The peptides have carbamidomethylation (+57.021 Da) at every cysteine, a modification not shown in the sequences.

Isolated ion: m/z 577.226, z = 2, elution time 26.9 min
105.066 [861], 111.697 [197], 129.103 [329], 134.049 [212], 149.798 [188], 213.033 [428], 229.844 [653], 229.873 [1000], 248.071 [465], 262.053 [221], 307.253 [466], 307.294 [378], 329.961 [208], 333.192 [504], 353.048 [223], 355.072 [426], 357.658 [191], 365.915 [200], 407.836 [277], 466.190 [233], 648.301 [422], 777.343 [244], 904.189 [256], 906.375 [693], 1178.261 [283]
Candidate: SCEEGEEWK
Estimated probability: 99%
Not ruled out: none
Calculated monoisotopic mass: 1152.4394 Da
Matched intensity: 28%
Backbone bonds with an ion: 4 of 8
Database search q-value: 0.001
Protein: Putative inducible metalloproteinase (A0A131Y558)
Taxon: Ixodes ricinus
Precursor neutral mass: 1152.437 Da
Peak labels: 333.192 (y2), 648.301 (y5), 777.343 (y6), 906.375 (y7), 248.071 (b2), 129.103 (y1-18)

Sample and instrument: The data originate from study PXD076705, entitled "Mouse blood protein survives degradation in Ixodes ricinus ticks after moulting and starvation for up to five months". The sample is from Ixodes ricinus. Experimental condition: material: whole tick protein extract (pooled ticks). Enzymatic digestion was performed using trypsin. Instrument and fragmentation method: Q Exactive HF, HCD.